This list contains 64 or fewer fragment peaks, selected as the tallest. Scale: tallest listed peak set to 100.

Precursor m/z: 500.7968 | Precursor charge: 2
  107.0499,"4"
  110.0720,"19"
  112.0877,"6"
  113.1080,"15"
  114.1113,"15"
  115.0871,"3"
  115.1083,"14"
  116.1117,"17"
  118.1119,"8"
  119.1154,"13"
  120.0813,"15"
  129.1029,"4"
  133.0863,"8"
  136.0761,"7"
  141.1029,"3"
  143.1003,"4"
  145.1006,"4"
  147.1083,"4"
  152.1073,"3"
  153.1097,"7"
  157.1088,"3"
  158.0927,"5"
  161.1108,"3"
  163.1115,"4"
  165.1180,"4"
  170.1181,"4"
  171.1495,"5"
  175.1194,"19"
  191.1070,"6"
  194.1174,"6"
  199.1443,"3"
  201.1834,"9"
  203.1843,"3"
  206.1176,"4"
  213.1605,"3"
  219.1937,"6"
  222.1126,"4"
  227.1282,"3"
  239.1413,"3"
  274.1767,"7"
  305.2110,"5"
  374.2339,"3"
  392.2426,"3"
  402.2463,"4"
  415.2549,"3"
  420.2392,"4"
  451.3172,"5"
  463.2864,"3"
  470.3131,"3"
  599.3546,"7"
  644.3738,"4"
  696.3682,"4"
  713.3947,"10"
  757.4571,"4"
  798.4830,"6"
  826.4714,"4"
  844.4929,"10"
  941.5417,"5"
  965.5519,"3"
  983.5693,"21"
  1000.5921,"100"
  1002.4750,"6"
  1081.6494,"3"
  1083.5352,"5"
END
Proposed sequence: RSILENLR
Confidence: strong
Calculated mass: 999.5825 Da; Cleavages seen: 7 of 7; Protein match: Fibrinogen beta chain (FGB, P02675); Organism: Homo sapiens; Precursor neutral mass: 999.579 Da; Specificity: one end was not made by the enzyme; Order taken from the database: none
Peak identities:
112.09 → imm(R-NH3)
157.11 → y1-H2O
158.09 → y1-NH3
175.12 → y1
402.25 → y3
470.31 → b4
599.35 → b5
644.37 → y5
696.37 → b6-NH3
713.39 → b6
757.46 → y6
844.49 → y7
1000.59 → p

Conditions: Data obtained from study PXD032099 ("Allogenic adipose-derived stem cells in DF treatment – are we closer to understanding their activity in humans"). The sample derives from Homo sapiens. Conditions of this sample: material: wound scraping; clinical group: neuropathic diabetic foot ulcer. The digest was prepared with trypsin. MS/MS acquired on Q Exactive. Note that fragments of known charge are reported as if singly charged.